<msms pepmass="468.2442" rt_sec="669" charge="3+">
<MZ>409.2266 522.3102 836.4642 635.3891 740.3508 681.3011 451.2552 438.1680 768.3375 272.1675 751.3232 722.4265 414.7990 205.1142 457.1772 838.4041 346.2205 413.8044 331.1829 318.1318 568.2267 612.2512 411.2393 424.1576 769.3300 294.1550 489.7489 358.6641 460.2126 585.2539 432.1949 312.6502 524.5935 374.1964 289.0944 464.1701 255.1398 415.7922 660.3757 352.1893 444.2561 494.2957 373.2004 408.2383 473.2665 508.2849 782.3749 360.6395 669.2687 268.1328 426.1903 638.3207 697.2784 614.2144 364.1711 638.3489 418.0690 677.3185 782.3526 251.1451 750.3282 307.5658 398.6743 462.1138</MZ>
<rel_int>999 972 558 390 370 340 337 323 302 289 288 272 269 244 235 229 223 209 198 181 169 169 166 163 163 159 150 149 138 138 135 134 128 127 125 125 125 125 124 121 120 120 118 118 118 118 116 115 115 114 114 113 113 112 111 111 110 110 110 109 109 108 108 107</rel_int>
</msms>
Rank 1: VGHIC[Carbamidomethyl]GGSLIHPR
Probability correct: 0.99
Modifications: carbamidomethylation on C5 | Chemical formula: C60H99N21O16S | Calculated monoisotopic mass: 1401.7299 Da | Precursor mass error: -13.6 ppm | Bond coverage: 8 of 12 | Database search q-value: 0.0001 | Measured neutral mass: 1401.711 Da | Peptide ends: one end was not made by the enzyme | Order taken from the database: V1-H3, I4-C5, P12-R13
Explained peaks: y3 2+ = 205.1142, y2-NH3 = 255.1398, y2 = 272.1675, b3 = 294.1550, b6 2+ = 312.6502, y3 = 409.2266, y9-H2O 2+ = 489.7489, y4 = 522.3102, y5 = 635.3891, b7 = 681.3011, y6 = 722.4265, b8-H2O = 750.3282, b8 = 768.3375, y8 = 836.4642

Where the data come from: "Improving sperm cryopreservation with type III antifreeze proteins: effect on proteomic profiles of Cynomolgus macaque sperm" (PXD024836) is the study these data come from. Experimental condition: organism: Macaca fascicularis; material: sperm. The protease here was trypsin. Measured on timsTOF Pro.